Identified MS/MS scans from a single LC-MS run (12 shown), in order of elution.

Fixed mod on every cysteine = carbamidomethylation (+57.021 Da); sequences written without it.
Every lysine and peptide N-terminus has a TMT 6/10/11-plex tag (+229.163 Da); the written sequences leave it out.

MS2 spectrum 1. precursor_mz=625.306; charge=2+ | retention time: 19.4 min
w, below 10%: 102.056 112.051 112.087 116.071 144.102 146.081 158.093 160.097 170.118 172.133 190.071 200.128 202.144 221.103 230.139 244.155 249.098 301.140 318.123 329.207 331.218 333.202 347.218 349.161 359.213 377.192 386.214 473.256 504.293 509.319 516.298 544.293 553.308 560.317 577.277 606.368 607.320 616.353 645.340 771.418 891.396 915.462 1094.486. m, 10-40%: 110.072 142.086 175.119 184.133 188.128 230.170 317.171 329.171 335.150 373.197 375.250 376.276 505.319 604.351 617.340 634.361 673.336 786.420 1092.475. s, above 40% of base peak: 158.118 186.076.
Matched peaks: 102.056 [immonium E], 112.087 [immonium R-NH3], 158.093 [y1-NH3], 175.119 [y1], 230.170 [tag ion], 318.123 [y2-NH3], 331.218 [a1], 335.150 [y2], 359.213 [b1], 473.256 [b2], 516.298 [a3], 544.293 [b3], 577.277 [y4], 645.340 [a4], 673.336 [b4], 786.420 [b5], 891.396 [y7], 915.462 [b6]
Best candidate: ENAELECR
Confidence: 99%
Residues whose order the peaks leave open: none

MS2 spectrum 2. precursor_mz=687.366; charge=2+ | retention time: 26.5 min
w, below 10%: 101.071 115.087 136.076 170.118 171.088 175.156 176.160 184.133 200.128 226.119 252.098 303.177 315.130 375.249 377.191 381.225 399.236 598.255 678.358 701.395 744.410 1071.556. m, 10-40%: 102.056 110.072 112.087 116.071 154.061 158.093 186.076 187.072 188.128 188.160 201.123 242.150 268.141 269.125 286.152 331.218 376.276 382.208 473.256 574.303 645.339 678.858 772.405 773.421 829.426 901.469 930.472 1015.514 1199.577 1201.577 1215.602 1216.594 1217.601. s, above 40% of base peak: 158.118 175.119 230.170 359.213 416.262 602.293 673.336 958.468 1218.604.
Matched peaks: 101.071 [immonium Q], 102.056 [immonium E], 112.087 [immonium R-NH3], 158.093 [y1-NH3], 175.119 [y1], 187.072 [internal GE], 230.170 [tag ion], 242.150 [internal LQ], 286.152 [y2-NH3], 303.177 [y2], 315.130 [internal NEA], 331.218 [a1], 359.213 [b1], 399.236 [y3-NH3], 416.262 [y3], 473.256 [b2], 574.303 [a3], 602.293 [b3], 645.339 [a4], 673.336 [b4], 678.358 [parent-H2O^2], 678.858 [parent-NH3^2], 701.395 [y6], 744.410 [a5], 772.405 [b5], 829.426 [b6], 901.469 [y8], 930.472 [a7], 958.468 [b7], 1015.514 [y9], 1071.556 [b8]
Best candidate: ENEAVGELQR
Confidence: 99%
Residues whose order the peaks leave open: none

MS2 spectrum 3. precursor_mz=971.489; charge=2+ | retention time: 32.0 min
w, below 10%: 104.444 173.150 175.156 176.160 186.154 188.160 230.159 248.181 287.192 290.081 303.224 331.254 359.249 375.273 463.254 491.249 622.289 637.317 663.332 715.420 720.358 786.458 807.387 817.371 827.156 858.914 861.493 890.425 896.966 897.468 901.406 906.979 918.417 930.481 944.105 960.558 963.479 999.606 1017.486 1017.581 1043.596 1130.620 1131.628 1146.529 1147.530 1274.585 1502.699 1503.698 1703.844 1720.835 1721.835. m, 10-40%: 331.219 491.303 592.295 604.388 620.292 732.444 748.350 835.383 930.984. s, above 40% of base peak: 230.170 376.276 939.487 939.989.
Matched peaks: 230.170 [tag ion], 303.224 [a1], 331.219 [b1], 359.249 [y1-NH3], 376.276 [y1], 463.254 [a2], 491.249 [b2], 491.303 [y2], 592.295 [a3], 604.388 [y3], 620.292 [b3], 715.420 [y4-NH3], 720.358 [a4], 732.444 [y4], 748.350 [b4], 807.387 [a5], 817.371 [b5-H2O], 835.383 [b5], 861.493 [y5], 918.417 [b6-CH4SO], 939.487 [parent-CH4SO^2], 939.989 [parent-CH4SO^2 13C], 960.558 [y6], 1017.486 [b7-CH4SO], 1043.596 [y7-CH4SO], 1130.620 [y8-CH4SO], 1146.529 [b8-CH4SO], 1147.530 [b8-CH4SO 13C], 1274.585 [b9-CH4SO], 1502.699 [b11-CH4SO], 1503.698 [b11-CH4SO 13C]
Best candidate: TCEQSM[Oxidation]VEQLDK
Confidence: 99%
Residues whose order the peaks leave open: none

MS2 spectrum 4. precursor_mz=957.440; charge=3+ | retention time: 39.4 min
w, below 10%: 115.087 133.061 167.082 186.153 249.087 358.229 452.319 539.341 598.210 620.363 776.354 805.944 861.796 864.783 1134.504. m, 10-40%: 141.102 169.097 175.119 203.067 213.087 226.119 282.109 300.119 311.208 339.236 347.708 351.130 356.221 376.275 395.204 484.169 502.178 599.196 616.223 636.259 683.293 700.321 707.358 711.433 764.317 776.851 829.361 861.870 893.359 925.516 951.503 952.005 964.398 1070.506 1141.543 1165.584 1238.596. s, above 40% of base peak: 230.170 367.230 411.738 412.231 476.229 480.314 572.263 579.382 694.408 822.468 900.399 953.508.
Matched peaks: 141.102 [internal PA-CO], 169.097 [internal PA], 175.119 [y1], 203.067 [internal DS], 213.087 [internal PD], 226.119 [internal PAG], 230.170 [tag ion], 282.109 [internal PDS-H2O], 300.119 [internal PDS], 339.236 [a1], 347.708 [b4^2], 367.230 [b1], 411.738 [b5^2], 412.231 [y4-CH4SO], 452.319 [a2], 476.229 [y4], 480.314 [b2], 502.178 [internal PDSSD], 572.263 [y5-CH4SO], 579.382 [b3], 616.223 [internal PDSSDN], 636.259 [y5], 694.408 [b4], 700.321 [y6-CH4SO], 764.317 [y6], 776.354 [b12-NH3^2], 822.468 [b5], 829.361 [y7-CH4SO], 893.359 [y7], 900.399 [y8-CH4SO], 925.516 [a6], 953.508 [b6], 964.398 [y8], 1070.506 [y10-CH4SO], 1134.504 [y10], 1141.543 [y11-CH4SO], 1165.584 [b8], 1238.596 [y12-CH4SO]
Best candidate: HLVDQMPDSSDNPAGLAEQCPGM[Oxidation]R
Confidence: 98%
Residues whose order the peaks leave open: P7-D8, S9-A14, G15-L16, P21-M23

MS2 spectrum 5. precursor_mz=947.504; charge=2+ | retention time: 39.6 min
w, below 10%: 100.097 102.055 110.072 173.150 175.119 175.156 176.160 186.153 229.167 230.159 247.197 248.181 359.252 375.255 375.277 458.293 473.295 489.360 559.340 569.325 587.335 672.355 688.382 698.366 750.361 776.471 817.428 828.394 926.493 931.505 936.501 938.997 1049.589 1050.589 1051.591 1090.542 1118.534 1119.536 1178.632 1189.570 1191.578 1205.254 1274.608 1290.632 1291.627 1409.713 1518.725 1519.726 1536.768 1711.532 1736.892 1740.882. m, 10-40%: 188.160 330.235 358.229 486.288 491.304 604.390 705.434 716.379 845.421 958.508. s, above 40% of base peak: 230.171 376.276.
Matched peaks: 102.055 [immonium E], 230.171 [tag ion], 330.235 [a1], 358.229 [b1], 359.252 [y1-NH3], 376.276 [y1], 458.293 [a2], 473.295 [y2-H2O], 486.288 [b2], 491.304 [y2], 559.340 [a3], 569.325 [b3-H2O], 587.335 [b3], 604.390 [y3], 688.382 [a4], 698.366 [b4-H2O], 705.434 [y4], 716.379 [b4], 776.471 [y5], 817.428 [a5], 828.394 [b5-NH3], 845.421 [b5], 936.501 [y6], 938.997 [parent-NH3^2], 958.508 [b6], 1049.589 [y7], 1090.542 [a7], 1118.534 [b7], 1178.632 [y8], 1189.570 [b8], 1290.632 [b9], 1291.627 [b9 13C], 1518.725 [b11], 1519.726 [b11 13C], 1536.768 [y11]
Best candidate: QQTEELCATIDK
Confidence: 99%
Residues whose order the peaks leave open: none

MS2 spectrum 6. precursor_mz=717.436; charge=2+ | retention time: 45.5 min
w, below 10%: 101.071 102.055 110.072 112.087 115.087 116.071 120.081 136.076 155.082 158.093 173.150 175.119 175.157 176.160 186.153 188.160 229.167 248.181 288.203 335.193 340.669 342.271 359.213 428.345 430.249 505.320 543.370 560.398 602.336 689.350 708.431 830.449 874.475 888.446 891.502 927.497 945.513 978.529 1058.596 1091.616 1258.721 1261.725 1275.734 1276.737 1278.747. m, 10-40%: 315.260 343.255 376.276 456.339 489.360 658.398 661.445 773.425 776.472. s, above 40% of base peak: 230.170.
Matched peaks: 230.170 [tag ion], 315.260 [a1], 343.255 [b1], 376.276 [y1], 428.345 [a2], 456.339 [b2], 489.360 [y2], 543.370 [b3], 560.398 [y3], 658.398 [b4], 661.445 [y4], 708.431 [parent-H2O^2], 773.425 [b5], 776.472 [y5], 874.475 [b6], 891.502 [y6], 927.497 [b7-H2O], 945.513 [b7], 978.529 [y7], 1058.596 [b8], 1091.616 [y8]
Best candidate: ILSDDTALK
Confidence: 99%
Residues whose order the peaks leave open: none

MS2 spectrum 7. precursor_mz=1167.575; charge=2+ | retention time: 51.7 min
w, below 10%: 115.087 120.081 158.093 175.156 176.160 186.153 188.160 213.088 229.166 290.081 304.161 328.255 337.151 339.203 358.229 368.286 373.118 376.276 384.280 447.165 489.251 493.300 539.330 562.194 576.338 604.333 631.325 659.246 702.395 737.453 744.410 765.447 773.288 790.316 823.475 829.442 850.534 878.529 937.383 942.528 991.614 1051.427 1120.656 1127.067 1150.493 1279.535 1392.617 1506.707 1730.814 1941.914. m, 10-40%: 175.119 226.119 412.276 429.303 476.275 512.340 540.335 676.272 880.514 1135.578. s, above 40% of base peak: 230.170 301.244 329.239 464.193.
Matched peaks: 120.081 [immonium F], 158.093 [y1-NH3], 175.119 [y1], 213.088 [internal PD], 226.119 [internal QP], 230.170 [tag ion], 290.081 [internal CE], 301.244 [a1], 304.161 [y2], 329.239 [b1], 339.203 [internal PQI], 373.118 [internal PDC], 412.276 [b2-CH4SO], 447.165 [y3-NH3], 464.193 [y3], 476.275 [b2], 540.335 [b3-CH4SO], 562.194 [y4-NH3], 576.338 [a3], 604.333 [b3], 659.246 [y5-NH3], 676.272 [y5], 765.447 [b5-CH4SO], 773.288 [y6-NH3], 790.316 [y6], 829.442 [b5], 878.529 [b6-CH4SO], 937.383 [y7], 942.528 [b6], 991.614 [b7-CH4SO], 1051.427 [y8], 1120.656 [b8-CH4SO], 1135.578 [parent-CH4SO^2], 1150.493 [y9], 1279.535 [y10], 1392.617 [y11], 1730.814 [y14], 1941.914 [y16-CH4SO]
Best candidate: VM[Oxidation]QPQILEVNFNPDCER
Confidence: 99%
Residues whose order the peaks leave open: P4-Q5, P13-D14

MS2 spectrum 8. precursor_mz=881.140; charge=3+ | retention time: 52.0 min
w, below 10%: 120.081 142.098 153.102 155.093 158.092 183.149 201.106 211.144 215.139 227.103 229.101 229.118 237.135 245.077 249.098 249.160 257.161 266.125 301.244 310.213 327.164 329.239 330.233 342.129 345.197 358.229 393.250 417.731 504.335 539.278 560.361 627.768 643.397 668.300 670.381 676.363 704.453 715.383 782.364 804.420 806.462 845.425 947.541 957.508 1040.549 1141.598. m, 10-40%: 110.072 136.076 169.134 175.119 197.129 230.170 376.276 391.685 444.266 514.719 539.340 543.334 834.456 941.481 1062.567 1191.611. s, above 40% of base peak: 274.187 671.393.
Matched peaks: 110.072 [immonium H], 136.076 [immonium Y], 158.092 [y1-NH3], 169.134 [internal PV-CO], 175.119 [y1], 197.129 [internal PV], 215.139 [internal LT], 227.103 [internal EP], 229.118 [internal LD], 230.170 [tag ion], 237.135 [internal VH], 245.077 [internal DE], 257.161 [y2-NH3], 266.125 [internal HQ], 274.187 [y2], 301.244 [a1], 310.213 [internal PVL], 329.239 [b1], 342.129 [internal DEP], 444.266 [b2], 543.334 [b3], 643.397 [a4], 671.393 [b4], 676.363 [y6], 804.420 [y7], 806.462 [a5], 834.456 [b5], 941.481 [y8], 947.541 [b6], 1040.549 [y9], 1062.567 [b7], 1141.598 [y10], 1191.611 [b8]
Best candidate: VDVQYLDEPVLTVHQTVSDVR
Confidence: 99%
Residues whose order the peaks leave open: P9-L11, T16-D19

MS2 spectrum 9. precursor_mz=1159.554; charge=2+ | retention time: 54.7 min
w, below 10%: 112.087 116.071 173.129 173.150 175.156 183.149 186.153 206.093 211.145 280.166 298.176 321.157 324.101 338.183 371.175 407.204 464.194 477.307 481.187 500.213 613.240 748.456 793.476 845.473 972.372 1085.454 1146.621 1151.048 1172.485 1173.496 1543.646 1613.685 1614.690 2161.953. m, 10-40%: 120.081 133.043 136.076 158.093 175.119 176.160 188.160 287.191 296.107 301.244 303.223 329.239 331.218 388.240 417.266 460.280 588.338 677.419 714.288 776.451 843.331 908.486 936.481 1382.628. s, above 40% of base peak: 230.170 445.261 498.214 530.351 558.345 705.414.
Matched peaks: 112.087 [immonium R-NH3], 120.081 [immonium F], 133.043 [immonium C(cam)], 136.076 [immonium Y], 158.093 [y1-NH3], 175.119 [y1], 183.149 [internal PL-CO], 211.145 [internal PL], 230.170 [tag ion], 280.166 [internal PLS-H2O], 296.107 [internal CY-CO], 298.176 [internal PLS], 303.223 [a1], 321.157 [y2-NH3], 324.101 [internal CY], 331.218 [b1], 338.183 [y2], 371.175 [internal CPL], 388.240 [b2], 417.266 [a3], 445.261 [b3], 481.187 [y3-NH3], 498.214 [y3], 530.351 [a4], 558.345 [b4], 613.240 [y4], 677.419 [a5], 705.414 [b5], 714.288 [y5], 748.456 [a6], 776.451 [b6], 843.331 [y6], 908.486 [a7], 936.481 [b7], 972.372 [y7], 1085.454 [y8], 1146.621 [b9], 1151.048 [parent-NH3^2], 1172.485 [y9], 1173.496 [y9 13C], 1382.628 [y11], 1613.685 [y13], 1614.690 [y13 13C]
Best candidate: TGGLFACPLSLEETDCYR
Confidence: 99%
Residues whose order the peaks leave open: P8-L9

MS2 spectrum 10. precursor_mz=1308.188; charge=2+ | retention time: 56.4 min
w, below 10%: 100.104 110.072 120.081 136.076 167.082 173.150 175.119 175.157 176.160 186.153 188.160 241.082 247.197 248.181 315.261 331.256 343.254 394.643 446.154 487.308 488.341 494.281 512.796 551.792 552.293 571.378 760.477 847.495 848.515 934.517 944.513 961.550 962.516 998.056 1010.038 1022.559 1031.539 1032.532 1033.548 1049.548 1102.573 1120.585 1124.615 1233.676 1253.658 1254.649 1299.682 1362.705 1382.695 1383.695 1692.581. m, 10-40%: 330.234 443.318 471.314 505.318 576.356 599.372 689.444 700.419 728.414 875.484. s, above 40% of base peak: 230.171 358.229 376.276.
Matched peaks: 120.081 [immonium F], 136.076 [immonium Y], 230.171 [tag ion], 330.234 [a1], 358.229 [b1], 376.276 [y1], 443.318 [a2], 471.314 [b2], 487.308 [y2-H2O], 505.318 [y2], 571.378 [a3], 576.356 [y3], 599.372 [b3], 689.444 [y4], 700.419 [a4], 728.414 [b4], 760.477 [y5], 875.484 [b5], 934.517 [a6], 944.513 [b6-H2O], 961.550 [y7], 962.516 [b6], 1031.539 [b7-H2O], 1049.548 [b7], 1102.573 [b8-H2O], 1120.585 [b8], 1124.615 [y8], 1233.676 [b9], 1253.658 [y9], 1299.682 [parent-NH3^2], 1362.705 [b10], 1382.695 [y10]
Best candidate: QLQEFSSAIEEYNSALAEK
Confidence: 99%
Residues whose order the peaks leave open: N13-S14

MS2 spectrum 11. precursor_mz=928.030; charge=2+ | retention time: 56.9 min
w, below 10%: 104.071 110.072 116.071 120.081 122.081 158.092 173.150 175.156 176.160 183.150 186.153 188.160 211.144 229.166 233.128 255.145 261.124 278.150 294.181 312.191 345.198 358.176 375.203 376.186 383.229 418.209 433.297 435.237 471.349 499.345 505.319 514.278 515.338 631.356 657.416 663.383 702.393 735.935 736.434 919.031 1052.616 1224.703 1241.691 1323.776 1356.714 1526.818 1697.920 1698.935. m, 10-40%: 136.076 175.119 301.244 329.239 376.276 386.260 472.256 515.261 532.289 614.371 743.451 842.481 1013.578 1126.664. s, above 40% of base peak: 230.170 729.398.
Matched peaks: 136.076 [immonium Y], 158.092 [y1-NH3], 175.119 [y1], 183.150 [internal LP-CO], 211.144 [internal LP], 230.170 [tag ion], 233.128 [internal PY-CO], 261.124 [internal PY], 294.181 [internal VPP], 301.244 [a1], 312.191 [internal PLT], 329.239 [b1], 358.176 [internal PPY], 383.229 [internal PLTA], 386.260 [b2], 418.209 [y3-NH3], 435.237 [y3], 471.349 [a3], 499.345 [b3], 514.278 [y4-H2O], 515.261 [y4-NH3], 532.289 [y4], 614.371 [b4], 631.356 [y5], 702.393 [y6], 729.398 [b5], 842.481 [b6], 919.031 [parent-H2O^2], 1013.578 [y9], 1052.616 [b8], 1126.664 [y10], 1224.703 [b10], 1241.691 [y11], 1323.776 [b11], 1356.714 [y12], 1526.818 [y14]
Best candidate: VGLDDLPLTAVPPYR
Confidence: 99%
Residues whose order the peaks leave open: P7-L8, P13-Y14

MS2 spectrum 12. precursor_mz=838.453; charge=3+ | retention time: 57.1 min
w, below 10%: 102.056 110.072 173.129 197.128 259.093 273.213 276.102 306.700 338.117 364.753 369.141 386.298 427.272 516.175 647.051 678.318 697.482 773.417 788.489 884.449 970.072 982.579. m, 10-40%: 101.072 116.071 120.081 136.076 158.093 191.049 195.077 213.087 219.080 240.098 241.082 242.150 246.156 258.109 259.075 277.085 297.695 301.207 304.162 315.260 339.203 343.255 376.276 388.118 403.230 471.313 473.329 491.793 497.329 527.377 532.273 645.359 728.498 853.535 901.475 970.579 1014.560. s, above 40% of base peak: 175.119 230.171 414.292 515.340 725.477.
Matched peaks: 101.072 [immonium Q], 102.056 [immonium E], 158.093 [y1-NH3], 175.119 [y1], 219.080 [internal M[Oxidation]A], 230.171 [tag ion], 240.098 [internal QE-H2O], 241.082 [internal EE-H2O], 242.150 [internal LQ], 258.109 [internal QE], 259.075 [internal EM[Oxidation]-H2O], 259.093 [internal EE], 273.213 [a1], 276.102 [internal M[Oxidation]AG], 277.085 [internal EM[Oxidation]], 301.207 [b1], 304.162 [y2], 339.203 [internal PLQ], 386.298 [a2], 403.230 [y3], 414.292 [b2], 497.329 [b3-H2O], 515.340 [b3], 532.273 [y4], 645.359 [y5], 697.482 [a5], 725.477 [b5], 773.417 [y6], 853.535 [b6], 884.449 [y7-NH3], 901.475 [y7], 982.579 [b7], 1014.560 [y8]
Best candidate: ALTPLQEEM[Oxidation]AGLLQQIEVER
Confidence: 99%
Residues whose order the peaks leave open: P4-L5, E8-L12

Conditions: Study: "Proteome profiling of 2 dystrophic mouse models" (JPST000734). The sample was sourced from Mus musculus. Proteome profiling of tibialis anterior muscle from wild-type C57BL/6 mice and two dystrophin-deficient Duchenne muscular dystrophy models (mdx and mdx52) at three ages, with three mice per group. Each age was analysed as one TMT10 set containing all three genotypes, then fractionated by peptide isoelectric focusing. The sample: strain: C57BL/6 background; material: tibialis anterior muscle; health: mixed: healthy and Duchenne muscular dystrophy models; multiplexed genotypes: wild type, mdx, mdx52 (3 mice each); fraction: IEF fraction 28. The sample was digested using trypsin. Instrument: Q Exactive, HCD.